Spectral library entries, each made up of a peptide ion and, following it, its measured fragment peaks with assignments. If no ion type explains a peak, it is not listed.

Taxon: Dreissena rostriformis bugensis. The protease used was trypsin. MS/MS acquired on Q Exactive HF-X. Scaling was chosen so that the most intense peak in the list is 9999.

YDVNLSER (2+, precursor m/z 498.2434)
	102.055 = 1100 immonium E
	136.076 = 9999 immonium Y
	175.120 = 3916 y1
	251.103 = 2494 a2
	279.098 = 3110 b2
	304.162 = 523 y2
	391.194 = 1617 y3
	504.279 = 1688 y4
	601.292 = 973 y5-NH3
	618.320 = 4397 y5
	717.388 = 4104 y6
	832.415 = 3042 y7
Estimated confidence: high, 99%